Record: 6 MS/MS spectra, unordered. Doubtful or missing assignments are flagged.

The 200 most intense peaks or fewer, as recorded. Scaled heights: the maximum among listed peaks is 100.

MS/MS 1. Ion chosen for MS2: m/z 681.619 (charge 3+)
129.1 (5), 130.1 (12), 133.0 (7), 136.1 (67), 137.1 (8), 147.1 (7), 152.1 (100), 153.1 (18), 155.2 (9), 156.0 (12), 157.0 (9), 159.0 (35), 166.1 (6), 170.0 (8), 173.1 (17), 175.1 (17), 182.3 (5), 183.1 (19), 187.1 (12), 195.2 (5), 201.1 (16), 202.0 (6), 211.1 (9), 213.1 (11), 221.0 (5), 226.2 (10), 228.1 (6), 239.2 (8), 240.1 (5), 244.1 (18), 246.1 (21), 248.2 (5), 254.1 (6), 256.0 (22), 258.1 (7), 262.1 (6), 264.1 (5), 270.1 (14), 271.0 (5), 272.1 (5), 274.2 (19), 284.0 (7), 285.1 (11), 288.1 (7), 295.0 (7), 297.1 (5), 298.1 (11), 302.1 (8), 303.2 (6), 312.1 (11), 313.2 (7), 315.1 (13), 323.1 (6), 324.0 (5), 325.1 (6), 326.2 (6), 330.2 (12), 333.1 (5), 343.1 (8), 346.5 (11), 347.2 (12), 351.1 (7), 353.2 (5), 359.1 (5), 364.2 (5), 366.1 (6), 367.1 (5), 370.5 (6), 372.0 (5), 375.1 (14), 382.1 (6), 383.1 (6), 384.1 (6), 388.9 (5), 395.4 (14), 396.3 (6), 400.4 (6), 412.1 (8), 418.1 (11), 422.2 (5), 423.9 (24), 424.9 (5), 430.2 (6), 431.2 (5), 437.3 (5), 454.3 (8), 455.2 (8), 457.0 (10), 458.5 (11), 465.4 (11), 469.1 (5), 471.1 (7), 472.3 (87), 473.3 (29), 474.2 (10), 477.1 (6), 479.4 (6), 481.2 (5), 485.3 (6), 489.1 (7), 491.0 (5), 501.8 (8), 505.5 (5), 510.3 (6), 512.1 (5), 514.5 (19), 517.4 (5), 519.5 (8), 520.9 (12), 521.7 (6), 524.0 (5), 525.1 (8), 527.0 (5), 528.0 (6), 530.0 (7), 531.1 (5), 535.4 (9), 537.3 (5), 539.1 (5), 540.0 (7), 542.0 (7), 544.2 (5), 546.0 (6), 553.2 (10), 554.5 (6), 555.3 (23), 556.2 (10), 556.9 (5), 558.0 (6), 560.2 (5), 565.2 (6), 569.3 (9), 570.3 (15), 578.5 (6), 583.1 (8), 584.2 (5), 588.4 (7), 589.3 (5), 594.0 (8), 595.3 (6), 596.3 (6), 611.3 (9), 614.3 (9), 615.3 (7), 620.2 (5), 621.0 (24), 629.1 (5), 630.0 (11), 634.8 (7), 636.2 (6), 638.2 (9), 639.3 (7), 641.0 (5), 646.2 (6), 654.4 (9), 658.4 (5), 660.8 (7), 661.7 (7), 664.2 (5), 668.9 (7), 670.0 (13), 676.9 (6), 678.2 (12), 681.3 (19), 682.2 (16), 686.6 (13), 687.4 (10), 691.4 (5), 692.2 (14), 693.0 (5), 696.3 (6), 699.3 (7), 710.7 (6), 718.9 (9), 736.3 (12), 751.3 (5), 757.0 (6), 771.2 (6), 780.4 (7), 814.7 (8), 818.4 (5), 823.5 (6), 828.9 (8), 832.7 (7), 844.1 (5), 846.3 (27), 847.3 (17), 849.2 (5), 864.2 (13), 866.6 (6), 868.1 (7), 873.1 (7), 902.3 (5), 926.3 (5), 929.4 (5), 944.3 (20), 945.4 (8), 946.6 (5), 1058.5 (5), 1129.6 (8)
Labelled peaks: no assignments
Peptide call: unassigned

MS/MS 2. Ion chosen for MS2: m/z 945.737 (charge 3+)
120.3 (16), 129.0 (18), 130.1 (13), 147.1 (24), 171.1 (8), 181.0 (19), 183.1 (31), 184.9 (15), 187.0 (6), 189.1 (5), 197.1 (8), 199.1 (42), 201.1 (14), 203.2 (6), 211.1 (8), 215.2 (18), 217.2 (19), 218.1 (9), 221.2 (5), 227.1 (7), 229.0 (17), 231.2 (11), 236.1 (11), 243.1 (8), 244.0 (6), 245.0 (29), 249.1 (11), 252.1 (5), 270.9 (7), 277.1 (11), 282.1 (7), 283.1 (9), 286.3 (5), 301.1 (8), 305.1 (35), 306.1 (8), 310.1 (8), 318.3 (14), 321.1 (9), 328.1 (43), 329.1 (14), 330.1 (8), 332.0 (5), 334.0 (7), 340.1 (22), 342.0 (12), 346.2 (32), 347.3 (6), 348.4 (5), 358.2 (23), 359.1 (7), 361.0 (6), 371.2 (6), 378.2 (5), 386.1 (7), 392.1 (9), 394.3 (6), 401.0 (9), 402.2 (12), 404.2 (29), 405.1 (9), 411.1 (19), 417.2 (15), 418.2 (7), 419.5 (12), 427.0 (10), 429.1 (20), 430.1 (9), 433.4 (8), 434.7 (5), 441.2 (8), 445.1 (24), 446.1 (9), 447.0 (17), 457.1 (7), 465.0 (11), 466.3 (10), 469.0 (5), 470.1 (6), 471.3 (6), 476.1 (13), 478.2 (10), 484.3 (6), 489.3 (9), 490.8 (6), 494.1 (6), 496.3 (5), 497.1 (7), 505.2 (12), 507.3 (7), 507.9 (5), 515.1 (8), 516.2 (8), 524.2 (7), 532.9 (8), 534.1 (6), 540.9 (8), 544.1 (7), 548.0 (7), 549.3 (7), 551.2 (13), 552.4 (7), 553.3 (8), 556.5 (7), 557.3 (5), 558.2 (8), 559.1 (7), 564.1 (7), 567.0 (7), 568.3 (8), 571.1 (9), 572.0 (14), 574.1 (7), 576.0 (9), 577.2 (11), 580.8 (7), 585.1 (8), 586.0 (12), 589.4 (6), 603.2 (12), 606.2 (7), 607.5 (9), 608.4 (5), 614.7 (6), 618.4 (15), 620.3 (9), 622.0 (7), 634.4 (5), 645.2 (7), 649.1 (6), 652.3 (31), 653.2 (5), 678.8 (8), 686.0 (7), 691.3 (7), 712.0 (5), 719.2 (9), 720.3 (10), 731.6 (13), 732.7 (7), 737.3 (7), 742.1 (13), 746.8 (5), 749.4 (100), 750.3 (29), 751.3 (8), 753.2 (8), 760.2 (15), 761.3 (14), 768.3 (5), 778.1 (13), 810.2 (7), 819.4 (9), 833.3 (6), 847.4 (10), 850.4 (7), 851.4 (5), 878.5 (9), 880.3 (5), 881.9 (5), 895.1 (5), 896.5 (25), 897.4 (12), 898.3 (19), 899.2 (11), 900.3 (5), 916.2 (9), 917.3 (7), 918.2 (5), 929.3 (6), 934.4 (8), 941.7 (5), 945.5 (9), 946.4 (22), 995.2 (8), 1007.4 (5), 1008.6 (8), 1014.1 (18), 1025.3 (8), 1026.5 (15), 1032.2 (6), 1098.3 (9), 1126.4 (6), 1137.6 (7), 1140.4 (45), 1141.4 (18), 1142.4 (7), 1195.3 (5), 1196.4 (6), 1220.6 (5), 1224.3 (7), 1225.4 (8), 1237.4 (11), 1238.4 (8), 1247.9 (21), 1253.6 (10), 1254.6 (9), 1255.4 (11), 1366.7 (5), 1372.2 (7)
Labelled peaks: y1 +K = 147.1; y3 +SA = 305.1; y4 +V = 404.2; y5 +F = 551.2; y6 +T = 652.3; y7 +P = 749.4; y8 +F = 896.5; y10 +DE = 1140.4; y11 +I = 1253.6; y12 +I = 1366.7; b2 +ES = 217.2; b3 +E = 346.2; b4 +T = 447.0; y8-H2O = 878.5; b2-H2O = 199.1; b3-H2O = 328.1; b4-H2O = 429.1; b9-H3PO4 = 1032.2; a2 = 189.1; imm(F) = 120.3; y4+i = 405.1; y6+i = 653.2; y7+i = 750.3; y8+i = 897.4; y10+i = 1141.4; y11+i = 1254.6
Peptide call: ESETFSDS[+79.9663]S[+79.9663]PIEIIDEFPTFVSAK 0.50; else ESETFS[+79.9663]DSS[+79.9663]PIEIIDEFPTFVSAK 0.40; else ESETFS[+79.9663]DS[+79.9663]SPIEIIDEFPTFVSAK 0.10
Protein's organism: Mus musculus

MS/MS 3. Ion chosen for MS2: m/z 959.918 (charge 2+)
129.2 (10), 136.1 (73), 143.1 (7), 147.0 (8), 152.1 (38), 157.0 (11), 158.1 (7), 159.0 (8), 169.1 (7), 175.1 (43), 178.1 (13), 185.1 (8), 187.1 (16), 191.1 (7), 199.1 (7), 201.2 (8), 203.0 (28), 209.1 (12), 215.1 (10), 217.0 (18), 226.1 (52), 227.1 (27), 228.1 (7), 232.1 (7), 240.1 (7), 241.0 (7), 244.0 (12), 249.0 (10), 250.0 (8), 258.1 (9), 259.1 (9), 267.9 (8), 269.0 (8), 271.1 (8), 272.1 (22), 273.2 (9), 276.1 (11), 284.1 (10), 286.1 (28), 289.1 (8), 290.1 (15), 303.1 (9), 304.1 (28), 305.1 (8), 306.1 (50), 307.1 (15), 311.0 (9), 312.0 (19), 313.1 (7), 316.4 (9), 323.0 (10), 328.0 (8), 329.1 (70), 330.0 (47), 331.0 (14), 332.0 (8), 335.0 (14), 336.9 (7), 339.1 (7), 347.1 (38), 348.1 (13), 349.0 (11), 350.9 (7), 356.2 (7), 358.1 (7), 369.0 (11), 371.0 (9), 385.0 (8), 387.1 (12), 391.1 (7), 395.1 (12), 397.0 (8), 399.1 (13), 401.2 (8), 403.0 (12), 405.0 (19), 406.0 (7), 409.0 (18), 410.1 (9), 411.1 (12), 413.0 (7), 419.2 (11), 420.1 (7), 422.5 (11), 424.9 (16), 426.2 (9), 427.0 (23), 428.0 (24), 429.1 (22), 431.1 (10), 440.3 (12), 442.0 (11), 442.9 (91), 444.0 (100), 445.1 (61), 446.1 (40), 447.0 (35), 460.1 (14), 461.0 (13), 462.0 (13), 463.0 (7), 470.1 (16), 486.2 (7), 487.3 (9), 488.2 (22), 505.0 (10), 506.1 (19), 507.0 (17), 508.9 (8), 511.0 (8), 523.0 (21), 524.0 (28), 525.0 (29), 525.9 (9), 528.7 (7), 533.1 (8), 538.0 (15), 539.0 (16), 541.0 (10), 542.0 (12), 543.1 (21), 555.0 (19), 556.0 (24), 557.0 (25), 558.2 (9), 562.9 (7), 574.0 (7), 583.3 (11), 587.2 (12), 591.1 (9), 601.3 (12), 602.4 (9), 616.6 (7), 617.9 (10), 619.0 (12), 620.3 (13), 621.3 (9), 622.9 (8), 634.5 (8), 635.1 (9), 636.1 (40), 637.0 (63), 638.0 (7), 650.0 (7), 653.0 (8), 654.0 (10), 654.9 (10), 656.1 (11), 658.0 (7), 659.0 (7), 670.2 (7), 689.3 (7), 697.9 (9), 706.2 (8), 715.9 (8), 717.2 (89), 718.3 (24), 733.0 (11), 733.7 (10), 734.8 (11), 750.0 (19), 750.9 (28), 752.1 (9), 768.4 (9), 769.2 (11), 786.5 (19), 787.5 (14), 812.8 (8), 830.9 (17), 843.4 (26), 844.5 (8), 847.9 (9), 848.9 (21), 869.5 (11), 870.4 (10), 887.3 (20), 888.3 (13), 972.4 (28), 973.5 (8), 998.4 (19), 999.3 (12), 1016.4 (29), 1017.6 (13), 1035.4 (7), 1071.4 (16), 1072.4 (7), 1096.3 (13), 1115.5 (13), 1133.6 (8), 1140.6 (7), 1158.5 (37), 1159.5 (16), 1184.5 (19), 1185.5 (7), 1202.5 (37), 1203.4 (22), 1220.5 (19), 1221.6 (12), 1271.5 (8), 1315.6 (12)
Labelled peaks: y2 +TR = 276.1; y3 +A = 347.1; y5 +SV = 533.1; y6 +S = 620.3; y7 +P = 717.2; b2 +SD = 203.0; b3 +S = 290.1; b4 +D = 405.0; b5 +T = 506.1; b6 +L = 619.0; b7 +S = 706.2; b10 +VET = 1035.4; y1-H2O = 157.0; y9-H3PO4 = 887.3; y10-H3PO4 = 1016.4; y11-H3PO4 = 1115.5; y13-H3PO4 = 1315.6; b4-H2O = 387.1; b5-H2O = 488.2; a6 = 591.1; y1 or a2 = 175.1; y12-H3PO4 or b11 = 1202.5; b4+i = 406.0; y7+i = 718.3; y9-H3PO4+i = 888.3; y10-H3PO4+i = 1017.6
Peptide call: SDSDTLSVETS[+79.9663]PSSVATR 0.70; else SDSDTLSVETSPS[+79.9663]SVATR 0.15; else SDSDTLSVETSPSS[+79.9663]VATR 0.05
Protein's organism: Mus musculus

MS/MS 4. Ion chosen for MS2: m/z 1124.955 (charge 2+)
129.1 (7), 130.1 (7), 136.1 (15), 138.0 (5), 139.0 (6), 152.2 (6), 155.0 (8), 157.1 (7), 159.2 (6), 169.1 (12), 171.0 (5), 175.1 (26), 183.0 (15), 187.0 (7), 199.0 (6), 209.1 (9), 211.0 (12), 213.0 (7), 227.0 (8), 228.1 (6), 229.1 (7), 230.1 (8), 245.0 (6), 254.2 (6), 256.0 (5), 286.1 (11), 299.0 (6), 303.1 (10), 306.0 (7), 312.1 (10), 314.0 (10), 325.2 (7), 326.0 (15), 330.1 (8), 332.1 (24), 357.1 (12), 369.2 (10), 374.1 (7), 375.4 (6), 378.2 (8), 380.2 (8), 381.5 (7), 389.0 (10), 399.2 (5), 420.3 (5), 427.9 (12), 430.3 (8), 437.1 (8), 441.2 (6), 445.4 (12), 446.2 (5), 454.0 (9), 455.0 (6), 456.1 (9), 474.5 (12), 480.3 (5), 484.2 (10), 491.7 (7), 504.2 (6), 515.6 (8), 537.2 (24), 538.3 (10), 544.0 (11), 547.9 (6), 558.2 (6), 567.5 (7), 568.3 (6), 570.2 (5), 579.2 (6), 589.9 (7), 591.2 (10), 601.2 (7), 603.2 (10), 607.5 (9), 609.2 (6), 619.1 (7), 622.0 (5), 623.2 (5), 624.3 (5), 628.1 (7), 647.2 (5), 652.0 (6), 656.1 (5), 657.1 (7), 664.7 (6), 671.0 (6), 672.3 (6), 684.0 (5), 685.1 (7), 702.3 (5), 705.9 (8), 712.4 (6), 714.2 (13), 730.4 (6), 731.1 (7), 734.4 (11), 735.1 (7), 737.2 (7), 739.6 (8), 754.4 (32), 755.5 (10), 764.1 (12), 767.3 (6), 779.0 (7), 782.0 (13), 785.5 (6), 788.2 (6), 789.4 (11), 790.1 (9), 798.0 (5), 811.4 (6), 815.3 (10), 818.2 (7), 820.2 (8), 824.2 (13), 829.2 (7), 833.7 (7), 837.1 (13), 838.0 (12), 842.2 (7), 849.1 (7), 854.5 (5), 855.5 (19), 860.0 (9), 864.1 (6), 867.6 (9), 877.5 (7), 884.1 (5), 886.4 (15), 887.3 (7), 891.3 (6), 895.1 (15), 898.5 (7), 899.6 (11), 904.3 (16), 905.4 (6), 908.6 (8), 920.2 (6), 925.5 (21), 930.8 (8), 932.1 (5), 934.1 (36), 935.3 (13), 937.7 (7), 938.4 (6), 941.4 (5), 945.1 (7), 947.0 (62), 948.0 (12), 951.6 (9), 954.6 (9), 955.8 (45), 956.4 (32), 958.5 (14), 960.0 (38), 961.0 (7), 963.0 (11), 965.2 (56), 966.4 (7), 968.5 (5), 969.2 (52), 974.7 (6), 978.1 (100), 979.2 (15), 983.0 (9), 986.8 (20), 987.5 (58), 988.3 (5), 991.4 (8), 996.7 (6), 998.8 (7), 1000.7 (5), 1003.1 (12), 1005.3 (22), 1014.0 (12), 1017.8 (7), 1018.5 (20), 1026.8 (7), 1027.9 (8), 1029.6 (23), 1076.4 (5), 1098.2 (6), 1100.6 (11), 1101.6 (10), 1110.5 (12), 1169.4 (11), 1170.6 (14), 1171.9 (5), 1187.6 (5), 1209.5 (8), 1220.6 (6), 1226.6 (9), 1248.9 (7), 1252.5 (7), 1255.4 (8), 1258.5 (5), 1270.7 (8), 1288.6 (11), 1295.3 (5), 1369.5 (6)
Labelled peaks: y1 +R = 175.1; y2 +Q = 303.1; y3 +A = 374.1; y4 +A = 445.4; y7 +PLV = 754.4; y9 +GF = 958.5; y10 +A = 1029.6; y11 +A = 1100.6; y12 +S = 1187.6; y13 +T = 1288.6; b4 = 537.2; y2-NH3 = 286.1; y13-H2O = 1270.7; b4+i = 538.3; y7+i = 755.5; y11+i = 1101.6
Peptide call: S[+79.9663]DSS[+79.9663]TS[+79.9663]RTSAAGFPLVAAQR 0.20; else S[+79.9663]DS[+79.9663]STS[+79.9663]RTSAAGFPLVAAQR 0.15; else S[+79.9663]DSS[+79.9663]T[+79.9663]SRTSAAGFPLVAAQR 0.10; else S[+79.9663]DS[+79.9663]S[+79.9663]TSRTSAAGFPLVAAQR 0.10

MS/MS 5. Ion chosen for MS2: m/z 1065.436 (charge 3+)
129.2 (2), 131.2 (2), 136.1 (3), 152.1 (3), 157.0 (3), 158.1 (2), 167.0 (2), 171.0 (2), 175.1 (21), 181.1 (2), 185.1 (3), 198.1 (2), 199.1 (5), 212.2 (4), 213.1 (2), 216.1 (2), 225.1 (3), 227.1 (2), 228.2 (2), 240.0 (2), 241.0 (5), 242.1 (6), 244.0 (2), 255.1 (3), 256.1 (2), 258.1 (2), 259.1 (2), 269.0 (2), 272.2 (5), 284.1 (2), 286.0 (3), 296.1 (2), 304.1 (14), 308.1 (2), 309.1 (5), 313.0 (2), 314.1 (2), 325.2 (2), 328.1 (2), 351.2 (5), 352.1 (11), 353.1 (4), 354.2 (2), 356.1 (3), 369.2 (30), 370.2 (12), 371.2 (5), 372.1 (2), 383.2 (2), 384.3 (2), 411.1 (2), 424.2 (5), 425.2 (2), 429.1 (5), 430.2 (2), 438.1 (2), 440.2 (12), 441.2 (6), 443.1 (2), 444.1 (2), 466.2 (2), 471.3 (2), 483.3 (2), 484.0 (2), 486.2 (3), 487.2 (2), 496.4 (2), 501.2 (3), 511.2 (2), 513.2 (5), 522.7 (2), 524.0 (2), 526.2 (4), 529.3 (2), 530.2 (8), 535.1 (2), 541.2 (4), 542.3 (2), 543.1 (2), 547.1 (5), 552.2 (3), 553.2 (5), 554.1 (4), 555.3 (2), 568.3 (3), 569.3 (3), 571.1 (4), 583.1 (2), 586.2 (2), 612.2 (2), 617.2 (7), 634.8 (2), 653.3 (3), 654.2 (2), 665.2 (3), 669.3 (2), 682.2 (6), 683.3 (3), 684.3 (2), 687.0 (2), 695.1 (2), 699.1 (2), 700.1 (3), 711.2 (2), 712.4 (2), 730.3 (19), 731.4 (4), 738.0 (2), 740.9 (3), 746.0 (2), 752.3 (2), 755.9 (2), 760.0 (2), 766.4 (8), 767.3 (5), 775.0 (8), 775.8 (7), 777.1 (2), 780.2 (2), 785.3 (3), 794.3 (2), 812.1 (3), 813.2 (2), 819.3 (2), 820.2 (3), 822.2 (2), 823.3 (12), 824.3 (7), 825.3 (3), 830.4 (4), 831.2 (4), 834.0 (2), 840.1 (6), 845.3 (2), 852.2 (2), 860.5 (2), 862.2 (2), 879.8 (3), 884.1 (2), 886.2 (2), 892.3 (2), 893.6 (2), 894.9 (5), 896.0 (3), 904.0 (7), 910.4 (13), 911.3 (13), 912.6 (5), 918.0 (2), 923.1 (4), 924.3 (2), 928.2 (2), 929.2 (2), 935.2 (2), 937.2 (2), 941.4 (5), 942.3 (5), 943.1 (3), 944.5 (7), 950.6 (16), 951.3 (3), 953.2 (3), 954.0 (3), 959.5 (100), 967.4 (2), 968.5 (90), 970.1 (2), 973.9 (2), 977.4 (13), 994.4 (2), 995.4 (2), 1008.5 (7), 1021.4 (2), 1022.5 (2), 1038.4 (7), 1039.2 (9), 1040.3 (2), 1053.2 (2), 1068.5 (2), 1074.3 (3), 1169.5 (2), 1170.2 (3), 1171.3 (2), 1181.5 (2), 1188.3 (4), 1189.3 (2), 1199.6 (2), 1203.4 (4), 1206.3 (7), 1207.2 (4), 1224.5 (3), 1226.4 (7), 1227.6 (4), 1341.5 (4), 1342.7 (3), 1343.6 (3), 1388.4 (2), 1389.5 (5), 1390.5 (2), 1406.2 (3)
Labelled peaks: no assignments
Peptide call: no confident match

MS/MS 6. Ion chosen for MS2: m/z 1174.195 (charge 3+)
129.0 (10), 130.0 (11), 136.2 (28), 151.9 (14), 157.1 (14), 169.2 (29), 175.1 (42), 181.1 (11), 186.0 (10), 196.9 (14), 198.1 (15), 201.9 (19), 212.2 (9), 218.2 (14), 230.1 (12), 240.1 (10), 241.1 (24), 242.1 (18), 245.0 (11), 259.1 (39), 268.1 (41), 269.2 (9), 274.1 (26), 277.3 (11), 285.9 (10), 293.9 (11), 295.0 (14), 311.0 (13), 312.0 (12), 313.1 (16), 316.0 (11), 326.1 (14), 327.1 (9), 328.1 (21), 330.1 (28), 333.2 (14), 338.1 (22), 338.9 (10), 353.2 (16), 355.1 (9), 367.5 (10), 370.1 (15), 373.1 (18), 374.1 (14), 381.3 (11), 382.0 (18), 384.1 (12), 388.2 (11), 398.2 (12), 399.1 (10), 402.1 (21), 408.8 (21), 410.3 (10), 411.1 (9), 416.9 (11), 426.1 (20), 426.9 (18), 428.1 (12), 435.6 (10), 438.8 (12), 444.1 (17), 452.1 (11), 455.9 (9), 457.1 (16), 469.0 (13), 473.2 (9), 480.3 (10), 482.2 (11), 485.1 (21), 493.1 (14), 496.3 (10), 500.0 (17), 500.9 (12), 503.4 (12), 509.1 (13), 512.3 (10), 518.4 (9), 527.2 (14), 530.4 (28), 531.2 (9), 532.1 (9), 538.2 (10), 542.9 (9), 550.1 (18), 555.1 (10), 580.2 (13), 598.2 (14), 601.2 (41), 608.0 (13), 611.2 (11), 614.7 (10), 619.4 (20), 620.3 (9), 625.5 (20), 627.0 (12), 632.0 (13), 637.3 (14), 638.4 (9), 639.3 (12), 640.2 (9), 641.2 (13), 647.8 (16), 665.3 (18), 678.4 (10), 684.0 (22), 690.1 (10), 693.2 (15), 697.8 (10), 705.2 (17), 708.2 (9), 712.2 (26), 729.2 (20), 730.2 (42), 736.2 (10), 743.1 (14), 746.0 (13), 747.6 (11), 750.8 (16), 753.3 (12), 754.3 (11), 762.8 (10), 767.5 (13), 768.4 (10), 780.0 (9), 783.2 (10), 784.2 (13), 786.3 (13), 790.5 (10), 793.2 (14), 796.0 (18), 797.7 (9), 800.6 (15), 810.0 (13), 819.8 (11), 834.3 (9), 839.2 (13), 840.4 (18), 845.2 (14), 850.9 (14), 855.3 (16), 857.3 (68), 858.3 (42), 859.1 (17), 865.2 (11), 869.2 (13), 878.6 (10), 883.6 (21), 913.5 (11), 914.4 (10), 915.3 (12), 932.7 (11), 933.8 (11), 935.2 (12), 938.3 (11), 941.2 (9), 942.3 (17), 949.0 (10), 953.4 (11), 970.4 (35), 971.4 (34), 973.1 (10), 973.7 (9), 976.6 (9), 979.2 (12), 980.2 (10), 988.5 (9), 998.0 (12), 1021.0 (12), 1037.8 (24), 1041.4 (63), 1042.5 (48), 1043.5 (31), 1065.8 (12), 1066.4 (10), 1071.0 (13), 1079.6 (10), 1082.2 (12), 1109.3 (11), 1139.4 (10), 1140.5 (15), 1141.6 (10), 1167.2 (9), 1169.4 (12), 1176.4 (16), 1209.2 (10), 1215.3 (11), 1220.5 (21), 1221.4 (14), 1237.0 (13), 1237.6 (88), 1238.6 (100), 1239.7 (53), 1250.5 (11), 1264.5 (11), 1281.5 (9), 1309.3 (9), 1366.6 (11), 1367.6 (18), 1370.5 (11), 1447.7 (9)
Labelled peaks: no assignments
Peptide call: unknown

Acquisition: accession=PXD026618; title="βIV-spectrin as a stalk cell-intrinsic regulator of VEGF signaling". Organism: Mus musculus. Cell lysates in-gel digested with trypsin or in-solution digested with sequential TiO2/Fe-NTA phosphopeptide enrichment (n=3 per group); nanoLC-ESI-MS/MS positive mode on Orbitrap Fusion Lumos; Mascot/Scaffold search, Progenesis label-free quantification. Note that the instrument was Orbitrap Fusion Lumos. Fragment masses are of low resolution, good to about 0.5 m/z.